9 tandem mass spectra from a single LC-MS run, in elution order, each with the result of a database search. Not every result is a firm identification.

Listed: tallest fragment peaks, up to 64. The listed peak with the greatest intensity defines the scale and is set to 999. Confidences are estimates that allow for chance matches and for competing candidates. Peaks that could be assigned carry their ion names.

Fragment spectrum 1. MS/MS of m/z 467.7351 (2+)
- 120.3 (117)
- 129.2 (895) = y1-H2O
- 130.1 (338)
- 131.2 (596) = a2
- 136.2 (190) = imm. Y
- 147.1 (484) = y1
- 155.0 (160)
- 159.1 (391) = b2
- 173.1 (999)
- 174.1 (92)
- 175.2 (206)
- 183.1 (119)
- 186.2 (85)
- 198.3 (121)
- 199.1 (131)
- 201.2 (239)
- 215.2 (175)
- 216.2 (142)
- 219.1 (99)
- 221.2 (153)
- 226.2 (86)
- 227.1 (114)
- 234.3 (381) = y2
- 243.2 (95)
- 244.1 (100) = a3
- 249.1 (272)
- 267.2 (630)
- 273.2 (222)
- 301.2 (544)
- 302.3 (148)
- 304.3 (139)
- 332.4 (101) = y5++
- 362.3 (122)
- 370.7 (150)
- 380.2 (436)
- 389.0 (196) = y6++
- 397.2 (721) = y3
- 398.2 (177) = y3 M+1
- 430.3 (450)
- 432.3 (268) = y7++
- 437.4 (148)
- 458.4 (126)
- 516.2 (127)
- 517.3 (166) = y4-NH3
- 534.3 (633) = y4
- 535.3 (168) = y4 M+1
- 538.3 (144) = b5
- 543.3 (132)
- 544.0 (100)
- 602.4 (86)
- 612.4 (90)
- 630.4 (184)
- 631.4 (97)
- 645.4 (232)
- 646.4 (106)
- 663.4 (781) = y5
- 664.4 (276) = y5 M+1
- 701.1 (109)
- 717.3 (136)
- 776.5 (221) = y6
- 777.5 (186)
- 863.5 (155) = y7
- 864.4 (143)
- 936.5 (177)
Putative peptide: ASIEHYSK (high, 98%)
Backbone bonds with an ion: 7 of 7
Stretches of unproven order: none

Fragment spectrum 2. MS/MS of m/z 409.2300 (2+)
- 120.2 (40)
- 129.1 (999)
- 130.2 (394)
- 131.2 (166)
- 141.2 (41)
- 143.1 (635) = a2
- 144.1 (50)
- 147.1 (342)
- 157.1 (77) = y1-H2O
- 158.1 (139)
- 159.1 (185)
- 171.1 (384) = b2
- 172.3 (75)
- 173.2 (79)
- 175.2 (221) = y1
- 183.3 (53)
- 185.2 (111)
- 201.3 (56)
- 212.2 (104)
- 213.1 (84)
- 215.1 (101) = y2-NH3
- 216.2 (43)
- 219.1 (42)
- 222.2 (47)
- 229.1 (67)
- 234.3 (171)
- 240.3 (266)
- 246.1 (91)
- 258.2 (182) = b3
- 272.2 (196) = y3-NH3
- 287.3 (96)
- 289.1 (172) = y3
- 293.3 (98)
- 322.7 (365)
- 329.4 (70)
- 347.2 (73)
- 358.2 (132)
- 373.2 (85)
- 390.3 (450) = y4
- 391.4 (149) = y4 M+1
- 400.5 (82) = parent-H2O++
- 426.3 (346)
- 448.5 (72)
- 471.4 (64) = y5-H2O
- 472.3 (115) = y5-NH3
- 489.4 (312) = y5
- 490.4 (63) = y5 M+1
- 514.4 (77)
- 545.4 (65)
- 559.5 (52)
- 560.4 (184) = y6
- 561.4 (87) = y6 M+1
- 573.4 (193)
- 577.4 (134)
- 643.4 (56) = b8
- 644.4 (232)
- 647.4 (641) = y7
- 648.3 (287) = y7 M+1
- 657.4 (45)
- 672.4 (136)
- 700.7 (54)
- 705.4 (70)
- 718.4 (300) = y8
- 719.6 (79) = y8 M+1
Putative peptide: VASAVTGGR (high, 98%)
Backbone bonds with an ion: 7 of 8
Stretches of unproven order: none

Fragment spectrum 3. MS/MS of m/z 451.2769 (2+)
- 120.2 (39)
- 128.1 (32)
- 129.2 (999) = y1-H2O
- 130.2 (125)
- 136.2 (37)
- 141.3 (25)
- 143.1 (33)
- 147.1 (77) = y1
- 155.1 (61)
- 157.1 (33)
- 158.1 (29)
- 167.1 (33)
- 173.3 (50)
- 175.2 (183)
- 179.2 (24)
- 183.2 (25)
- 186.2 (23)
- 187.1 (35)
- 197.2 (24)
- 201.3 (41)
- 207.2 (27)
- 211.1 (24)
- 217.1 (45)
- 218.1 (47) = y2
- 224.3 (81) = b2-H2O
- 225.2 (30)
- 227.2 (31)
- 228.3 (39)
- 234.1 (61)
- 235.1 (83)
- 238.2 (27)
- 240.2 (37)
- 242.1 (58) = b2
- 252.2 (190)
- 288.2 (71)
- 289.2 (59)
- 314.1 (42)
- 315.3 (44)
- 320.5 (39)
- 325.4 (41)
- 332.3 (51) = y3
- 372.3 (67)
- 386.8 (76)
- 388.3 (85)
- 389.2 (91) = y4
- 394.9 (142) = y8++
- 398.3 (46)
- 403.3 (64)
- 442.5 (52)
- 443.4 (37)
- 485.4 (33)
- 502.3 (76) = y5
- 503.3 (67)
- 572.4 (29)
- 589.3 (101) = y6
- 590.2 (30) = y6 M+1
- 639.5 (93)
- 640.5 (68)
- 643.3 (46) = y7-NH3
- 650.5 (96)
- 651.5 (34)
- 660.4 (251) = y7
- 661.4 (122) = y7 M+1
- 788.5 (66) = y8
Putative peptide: IKASLGNAK (high, 99%)
Backbone bonds with an ion: 8 of 8
Source protein: Outer membrane receptor proteins, mostly Fe transport (BB050_01758, A0AAC9D1C6)
Stretches of unproven order: none

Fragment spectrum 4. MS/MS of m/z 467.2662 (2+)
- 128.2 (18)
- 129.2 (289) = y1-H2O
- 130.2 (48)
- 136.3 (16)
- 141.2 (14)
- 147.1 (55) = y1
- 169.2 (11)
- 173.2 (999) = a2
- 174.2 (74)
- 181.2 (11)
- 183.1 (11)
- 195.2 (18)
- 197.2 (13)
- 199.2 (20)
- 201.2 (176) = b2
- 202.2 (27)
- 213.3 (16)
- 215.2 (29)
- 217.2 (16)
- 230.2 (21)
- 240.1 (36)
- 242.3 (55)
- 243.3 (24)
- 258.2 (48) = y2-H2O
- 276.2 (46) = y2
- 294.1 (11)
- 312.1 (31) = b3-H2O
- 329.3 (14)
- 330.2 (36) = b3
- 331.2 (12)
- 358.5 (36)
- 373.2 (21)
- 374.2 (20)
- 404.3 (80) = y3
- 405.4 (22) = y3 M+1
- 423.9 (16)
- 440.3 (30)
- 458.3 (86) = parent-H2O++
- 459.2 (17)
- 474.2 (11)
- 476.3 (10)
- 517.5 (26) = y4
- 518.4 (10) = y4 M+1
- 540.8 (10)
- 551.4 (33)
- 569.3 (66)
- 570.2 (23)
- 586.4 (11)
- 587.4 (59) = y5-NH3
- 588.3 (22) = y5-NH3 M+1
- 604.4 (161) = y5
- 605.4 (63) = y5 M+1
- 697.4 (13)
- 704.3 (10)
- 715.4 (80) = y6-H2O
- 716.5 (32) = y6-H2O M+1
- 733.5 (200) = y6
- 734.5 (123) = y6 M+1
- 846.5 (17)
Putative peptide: SLESLKEK (high, 98%)
Backbone bonds with an ion: 6 of 7
Source protein: Chemotaxis protein MotB (motB, A0A1G5FXW6)
Stretches of unproven order: S1-L2

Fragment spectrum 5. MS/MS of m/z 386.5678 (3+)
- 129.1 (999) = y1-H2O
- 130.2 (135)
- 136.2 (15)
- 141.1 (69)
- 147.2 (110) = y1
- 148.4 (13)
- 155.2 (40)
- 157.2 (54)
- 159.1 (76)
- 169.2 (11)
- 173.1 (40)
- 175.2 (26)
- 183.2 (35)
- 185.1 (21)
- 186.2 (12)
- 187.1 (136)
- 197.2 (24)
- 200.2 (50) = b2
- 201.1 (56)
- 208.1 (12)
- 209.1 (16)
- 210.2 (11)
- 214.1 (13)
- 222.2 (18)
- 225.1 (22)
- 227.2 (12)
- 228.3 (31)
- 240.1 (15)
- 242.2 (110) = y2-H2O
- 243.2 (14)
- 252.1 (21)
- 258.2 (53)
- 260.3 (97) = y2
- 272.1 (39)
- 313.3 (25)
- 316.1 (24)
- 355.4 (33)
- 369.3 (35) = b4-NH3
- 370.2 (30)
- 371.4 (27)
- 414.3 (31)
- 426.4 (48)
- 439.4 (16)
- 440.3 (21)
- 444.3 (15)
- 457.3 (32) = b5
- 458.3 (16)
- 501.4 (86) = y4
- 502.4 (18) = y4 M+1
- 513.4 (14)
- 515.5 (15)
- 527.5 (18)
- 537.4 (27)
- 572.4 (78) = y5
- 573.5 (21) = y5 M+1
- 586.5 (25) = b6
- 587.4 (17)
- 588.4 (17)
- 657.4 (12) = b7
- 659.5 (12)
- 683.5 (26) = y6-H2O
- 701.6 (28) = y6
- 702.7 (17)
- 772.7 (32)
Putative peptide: AKADAEALKIK (fairly high, 90%)
Backbone bonds with an ion: 6 of 10
Stretches of unproven order: A1-K2, A3-A5, L8-K9

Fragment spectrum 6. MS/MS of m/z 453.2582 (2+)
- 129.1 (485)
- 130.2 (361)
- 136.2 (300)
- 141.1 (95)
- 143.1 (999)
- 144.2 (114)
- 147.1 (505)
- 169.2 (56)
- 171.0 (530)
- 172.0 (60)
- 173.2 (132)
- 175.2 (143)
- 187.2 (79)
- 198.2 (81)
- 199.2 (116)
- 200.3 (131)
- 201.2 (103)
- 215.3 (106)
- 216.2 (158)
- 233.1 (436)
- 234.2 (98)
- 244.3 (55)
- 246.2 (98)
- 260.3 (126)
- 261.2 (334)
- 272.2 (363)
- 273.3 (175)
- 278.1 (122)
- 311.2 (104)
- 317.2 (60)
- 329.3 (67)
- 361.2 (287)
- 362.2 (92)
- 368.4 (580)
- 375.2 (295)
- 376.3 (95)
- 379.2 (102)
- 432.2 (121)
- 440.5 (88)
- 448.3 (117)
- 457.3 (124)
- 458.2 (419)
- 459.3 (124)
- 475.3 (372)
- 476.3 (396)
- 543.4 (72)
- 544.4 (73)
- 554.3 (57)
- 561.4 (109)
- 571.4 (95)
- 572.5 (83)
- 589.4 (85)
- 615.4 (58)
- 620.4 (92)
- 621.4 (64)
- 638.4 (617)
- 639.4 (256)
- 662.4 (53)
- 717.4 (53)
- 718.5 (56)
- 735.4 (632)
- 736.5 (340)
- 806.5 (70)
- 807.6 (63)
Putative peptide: unassigned

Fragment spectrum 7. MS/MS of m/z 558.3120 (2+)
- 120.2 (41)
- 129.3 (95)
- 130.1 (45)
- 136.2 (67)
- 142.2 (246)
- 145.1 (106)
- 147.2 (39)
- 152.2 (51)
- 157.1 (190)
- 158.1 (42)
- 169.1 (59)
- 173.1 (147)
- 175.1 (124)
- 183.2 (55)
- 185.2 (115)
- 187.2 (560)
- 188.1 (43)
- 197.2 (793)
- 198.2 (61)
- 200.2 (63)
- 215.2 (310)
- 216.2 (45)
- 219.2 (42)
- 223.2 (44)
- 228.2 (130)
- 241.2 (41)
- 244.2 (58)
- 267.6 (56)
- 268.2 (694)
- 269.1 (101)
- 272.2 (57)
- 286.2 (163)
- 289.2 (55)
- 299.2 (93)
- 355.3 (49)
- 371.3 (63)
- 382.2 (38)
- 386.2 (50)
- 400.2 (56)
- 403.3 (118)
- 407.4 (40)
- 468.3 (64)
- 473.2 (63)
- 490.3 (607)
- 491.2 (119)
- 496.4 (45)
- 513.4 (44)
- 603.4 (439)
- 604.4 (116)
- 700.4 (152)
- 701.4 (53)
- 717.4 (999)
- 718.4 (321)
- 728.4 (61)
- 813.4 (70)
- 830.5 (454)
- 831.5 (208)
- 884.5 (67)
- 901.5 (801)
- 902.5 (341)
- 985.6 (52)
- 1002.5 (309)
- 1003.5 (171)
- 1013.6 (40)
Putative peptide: no confident match

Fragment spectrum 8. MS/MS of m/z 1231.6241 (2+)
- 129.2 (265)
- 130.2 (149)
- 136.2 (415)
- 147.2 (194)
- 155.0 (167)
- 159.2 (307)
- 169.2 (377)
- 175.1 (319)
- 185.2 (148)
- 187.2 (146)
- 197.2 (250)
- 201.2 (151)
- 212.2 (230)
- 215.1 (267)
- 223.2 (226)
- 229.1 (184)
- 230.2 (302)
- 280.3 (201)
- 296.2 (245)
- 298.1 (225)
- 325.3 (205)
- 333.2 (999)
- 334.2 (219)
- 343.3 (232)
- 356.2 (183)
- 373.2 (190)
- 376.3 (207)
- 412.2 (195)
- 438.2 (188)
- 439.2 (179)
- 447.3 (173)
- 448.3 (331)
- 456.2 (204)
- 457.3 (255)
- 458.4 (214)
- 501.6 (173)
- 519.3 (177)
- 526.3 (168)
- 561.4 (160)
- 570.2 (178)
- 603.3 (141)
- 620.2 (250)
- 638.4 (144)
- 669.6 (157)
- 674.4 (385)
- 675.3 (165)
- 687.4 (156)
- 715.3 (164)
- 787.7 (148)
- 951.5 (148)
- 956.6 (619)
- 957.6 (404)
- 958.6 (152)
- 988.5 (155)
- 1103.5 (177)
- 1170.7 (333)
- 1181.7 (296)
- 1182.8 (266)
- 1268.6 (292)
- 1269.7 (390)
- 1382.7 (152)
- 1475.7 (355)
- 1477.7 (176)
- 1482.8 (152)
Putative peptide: not identified

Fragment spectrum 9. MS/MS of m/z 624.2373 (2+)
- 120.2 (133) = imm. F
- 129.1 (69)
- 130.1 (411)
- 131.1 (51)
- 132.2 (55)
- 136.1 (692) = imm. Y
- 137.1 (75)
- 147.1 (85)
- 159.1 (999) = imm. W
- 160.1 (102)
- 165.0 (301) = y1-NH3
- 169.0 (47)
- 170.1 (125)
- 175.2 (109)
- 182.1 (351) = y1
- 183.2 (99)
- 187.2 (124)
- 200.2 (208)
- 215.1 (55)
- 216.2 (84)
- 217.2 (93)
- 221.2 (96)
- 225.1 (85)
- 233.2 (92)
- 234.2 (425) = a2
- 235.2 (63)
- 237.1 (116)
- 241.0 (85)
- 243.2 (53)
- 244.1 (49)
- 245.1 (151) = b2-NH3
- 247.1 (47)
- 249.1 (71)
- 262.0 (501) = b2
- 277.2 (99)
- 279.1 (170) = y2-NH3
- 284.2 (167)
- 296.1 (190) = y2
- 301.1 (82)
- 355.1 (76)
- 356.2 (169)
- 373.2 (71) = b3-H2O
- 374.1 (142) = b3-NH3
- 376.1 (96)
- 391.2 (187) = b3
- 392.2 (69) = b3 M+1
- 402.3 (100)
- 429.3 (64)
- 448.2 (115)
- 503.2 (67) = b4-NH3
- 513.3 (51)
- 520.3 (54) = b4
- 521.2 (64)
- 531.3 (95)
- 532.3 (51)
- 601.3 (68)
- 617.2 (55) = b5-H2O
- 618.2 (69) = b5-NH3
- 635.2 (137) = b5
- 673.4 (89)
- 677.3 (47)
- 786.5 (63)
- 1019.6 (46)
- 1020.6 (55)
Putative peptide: NFEEDMWNY (fairly high, 95%)
Backbone bonds with an ion: 6 of 8
Stretches of unproven order: N1-F2, M6-W7

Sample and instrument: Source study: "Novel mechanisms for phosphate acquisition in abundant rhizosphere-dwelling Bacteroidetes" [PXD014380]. The sample analysed here came from Flavobacterium sp. 316. Sample conditions: strain: DSM2064 (UW101); treatment: phosphate replete; dose: 1.4 mM KH2PO4; medium: Minimal A medium with glucose. Protease used: trypsin. Data acquired on Orbitrap Fusion ETD. The fragment scans are low resolution (about ±0.5 m/z).